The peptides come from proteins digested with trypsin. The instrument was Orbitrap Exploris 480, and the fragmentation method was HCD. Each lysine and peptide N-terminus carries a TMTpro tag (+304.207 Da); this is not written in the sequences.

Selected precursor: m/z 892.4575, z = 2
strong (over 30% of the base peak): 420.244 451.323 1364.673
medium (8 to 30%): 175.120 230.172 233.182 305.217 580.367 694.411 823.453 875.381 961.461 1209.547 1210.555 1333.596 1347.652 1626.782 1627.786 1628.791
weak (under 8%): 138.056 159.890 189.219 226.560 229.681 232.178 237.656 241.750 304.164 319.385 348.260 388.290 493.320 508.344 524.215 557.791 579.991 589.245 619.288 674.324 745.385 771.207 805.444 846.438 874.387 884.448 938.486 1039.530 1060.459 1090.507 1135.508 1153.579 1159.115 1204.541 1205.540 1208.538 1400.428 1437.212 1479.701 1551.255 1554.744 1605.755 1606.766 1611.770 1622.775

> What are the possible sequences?
#1 DPNNTDENEK, probability 0.99

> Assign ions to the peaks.
451.323 -> y(1), 580.367 -> y(2), 694.411 -> y(3), 823.453 -> y(4), 938.486 -> y(5), 1039.530 -> y(6), 1153.579 -> y(7), 1364.673 -> y(9), 420.244 -> b(1), 745.385 -> b(4), 846.438 -> b(5), 961.461 -> b(6), 1090.507 -> b(7), 1204.541 -> b(8), 1333.596 -> b(9), 805.444 -> y(4)-H2O, 1347.652 -> y(9)-NH3, 674.324 -> y(9)-NH3 2+, 305.217 -> intact tag, 1205.540 -> b(8) 13C

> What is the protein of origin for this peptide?
Syntaxin-binding protein 5-like (Stxbp5l, Q5DQR4), residues 917 to 926.

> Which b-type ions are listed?
b1, b4, b5, b6, b7, b8 and b9.